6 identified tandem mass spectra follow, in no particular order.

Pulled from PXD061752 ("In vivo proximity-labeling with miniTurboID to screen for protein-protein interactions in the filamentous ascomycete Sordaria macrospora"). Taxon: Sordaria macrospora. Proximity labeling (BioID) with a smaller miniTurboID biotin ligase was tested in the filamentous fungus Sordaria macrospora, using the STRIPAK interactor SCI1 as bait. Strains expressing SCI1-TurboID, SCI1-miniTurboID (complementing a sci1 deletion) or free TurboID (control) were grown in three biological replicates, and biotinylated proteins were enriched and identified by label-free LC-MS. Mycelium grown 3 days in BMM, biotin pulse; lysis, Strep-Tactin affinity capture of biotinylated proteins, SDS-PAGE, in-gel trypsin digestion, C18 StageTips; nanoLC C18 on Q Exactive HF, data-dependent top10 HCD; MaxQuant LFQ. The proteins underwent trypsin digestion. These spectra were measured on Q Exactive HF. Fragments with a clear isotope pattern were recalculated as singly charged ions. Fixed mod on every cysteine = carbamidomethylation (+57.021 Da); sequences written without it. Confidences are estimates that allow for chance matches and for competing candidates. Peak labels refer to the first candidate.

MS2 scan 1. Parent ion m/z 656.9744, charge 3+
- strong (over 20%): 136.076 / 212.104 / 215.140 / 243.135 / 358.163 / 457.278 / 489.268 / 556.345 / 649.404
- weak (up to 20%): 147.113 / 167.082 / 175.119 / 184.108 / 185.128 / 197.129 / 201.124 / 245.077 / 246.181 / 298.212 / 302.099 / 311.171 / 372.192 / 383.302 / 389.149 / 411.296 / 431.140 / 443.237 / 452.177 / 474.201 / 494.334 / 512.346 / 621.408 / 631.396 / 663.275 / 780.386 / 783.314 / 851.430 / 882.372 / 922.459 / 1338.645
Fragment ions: y1 at 147.113, a2 at 215.140, b2 at 243.135, y2 at 246.181, int VPN at 311.171, b3 at 358.163, int DLC at 389.149, y4 at 457.278, y5 at 556.345, y12 at 1338.645
Leading candidate: LEDLCPSTHNMDVPNVK
Conf.: good
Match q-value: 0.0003
Organism: Sordaria macrospora
Observed mass: 1967.901 Da

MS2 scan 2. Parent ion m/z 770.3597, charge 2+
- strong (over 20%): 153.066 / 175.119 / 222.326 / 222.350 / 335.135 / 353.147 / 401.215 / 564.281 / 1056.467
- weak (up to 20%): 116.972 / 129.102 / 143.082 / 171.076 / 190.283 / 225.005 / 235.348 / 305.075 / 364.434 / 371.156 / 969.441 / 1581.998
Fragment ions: y1 at 175.119, b4-H2O at 353.147, b4 at 371.156, y3 at 401.215, y4 at 564.281, y7 at 969.441, y8 at 1056.467
Leading candidate: [Gln->pyro-Glu]-QASTLSQNYYPER
Conf.: firm
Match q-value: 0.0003
Organism: Sordaria macrospora
Observed mass: 1538.705 Da

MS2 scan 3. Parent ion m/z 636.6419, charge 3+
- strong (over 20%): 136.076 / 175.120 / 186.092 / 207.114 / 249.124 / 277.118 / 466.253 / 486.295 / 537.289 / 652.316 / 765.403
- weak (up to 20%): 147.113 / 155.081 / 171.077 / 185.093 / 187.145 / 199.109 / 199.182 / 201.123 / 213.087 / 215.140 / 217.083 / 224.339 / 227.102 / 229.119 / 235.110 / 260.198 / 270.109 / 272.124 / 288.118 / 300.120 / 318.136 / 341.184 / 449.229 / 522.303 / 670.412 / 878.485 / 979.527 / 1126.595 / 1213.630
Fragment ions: int PG at 155.081, y1 at 175.120, int TI-CO at 187.145, int LD-CO at 201.123, int SF-CO at 207.114, int TI at 215.140, int TD at 217.083, int LD at 229.119, int SF at 235.110, a2 at 249.124, b2 at 277.118, y4-NH3 at 449.229, y4 at 466.253, y5 at 537.289, y6 at 652.316, y7 at 765.403, y8 at 878.485, y9 at 979.527, y10 at 1126.595, y11 at 1213.630
Leading candidate: FETDTTSFTILDAPGHR
Conf.: firm
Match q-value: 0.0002
Organism: Sordaria macrospora
Observed mass: 1906.904 Da

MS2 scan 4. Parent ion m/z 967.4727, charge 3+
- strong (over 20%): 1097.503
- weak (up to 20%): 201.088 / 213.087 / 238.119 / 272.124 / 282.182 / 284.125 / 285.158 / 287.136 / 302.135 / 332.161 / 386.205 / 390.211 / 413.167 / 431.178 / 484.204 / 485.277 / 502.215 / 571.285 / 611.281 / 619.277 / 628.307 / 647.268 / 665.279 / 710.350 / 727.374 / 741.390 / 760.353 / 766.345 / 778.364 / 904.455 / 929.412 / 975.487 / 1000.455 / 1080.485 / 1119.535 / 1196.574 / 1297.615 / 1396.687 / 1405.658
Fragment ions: int AE at 201.088, b2-H2O at 213.087, int AEA at 272.124, b3-H2O at 284.125, int GQV at 285.158, int TNA at 287.136, b3 at 302.135, int PAY at 332.161, int GQVT at 386.205, y3 at 390.211, b4-H2O at 413.167, b4 at 431.178, b5-H2O at 484.204, b5 at 502.215, y5 at 619.277, b6-H2O at 647.268, b6 at 665.279, b7-H2O at 760.353, y6 at 766.345, b7 at 778.364, y7 at 929.412, y8 at 1000.455, y9-NH3 at 1080.485, y9 at 1097.503, b11 at 1119.535, y10 at 1196.574, y11 at 1297.615, y12 at 1396.687, b14 at 1405.658
Leading candidate: ETAEAYLGGQVTNAVVTVPAYFNDSQR
Conf.: firm
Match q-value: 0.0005
Organism: Sordaria macrospora
Observed mass: 2899.396 Da

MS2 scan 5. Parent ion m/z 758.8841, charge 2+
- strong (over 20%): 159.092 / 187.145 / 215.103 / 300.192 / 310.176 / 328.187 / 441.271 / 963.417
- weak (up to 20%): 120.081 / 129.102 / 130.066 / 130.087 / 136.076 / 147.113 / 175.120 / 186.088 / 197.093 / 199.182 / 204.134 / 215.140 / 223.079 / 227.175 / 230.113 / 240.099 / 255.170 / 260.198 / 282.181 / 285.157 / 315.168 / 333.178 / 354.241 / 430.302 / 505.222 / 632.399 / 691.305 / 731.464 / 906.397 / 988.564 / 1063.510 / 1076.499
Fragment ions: y1-H2O at 129.102, y1-NH3 at 130.087, y1 at 147.113, imm W at 159.092, int TI-CO at 187.145, b2-H2O at 197.093, int II-CO at 199.182, y2 at 204.134, b2 at 215.103, int TI at 215.140, int II at 227.175, a3 at 300.192, b3-H2O at 310.176, y3-H2O at 315.168, b3 at 328.187, y3 at 333.178, b4 at 441.271, y5 at 505.222, y6 at 691.305, y8 at 906.397, y9 at 963.417, y10 at 1076.499
Leading candidate: [Acetyl]-ATIILGSQWGDEGK
Conf.: firm
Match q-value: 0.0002
Organism: Sordaria macrospora
Observed mass: 1515.754 Da

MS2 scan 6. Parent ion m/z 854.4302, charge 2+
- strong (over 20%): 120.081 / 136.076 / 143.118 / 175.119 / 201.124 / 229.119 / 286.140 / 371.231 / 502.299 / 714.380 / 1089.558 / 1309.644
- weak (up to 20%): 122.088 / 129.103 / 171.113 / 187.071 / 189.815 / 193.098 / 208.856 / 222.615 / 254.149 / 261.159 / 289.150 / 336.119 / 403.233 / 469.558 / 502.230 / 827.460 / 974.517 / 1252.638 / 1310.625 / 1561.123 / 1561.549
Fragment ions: imm F at 120.081, imm Y at 136.076, int GI-CO at 143.118, int GI at 171.113, y1 at 175.119, int EG at 187.071, a2 at 201.124, b2 at 229.119, int FI at 261.159, b3 at 286.140, int GYD at 336.119, y3 at 403.233, y4 at 502.299, y6 at 714.380, y7 at 827.460, y9 at 1089.558, y11 at 1309.644
Leading candidate: VEGIGYDFIPDVLDR
Conf.: firm
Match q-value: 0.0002
Organism: Sordaria macrospora
Observed mass: 1706.846 Da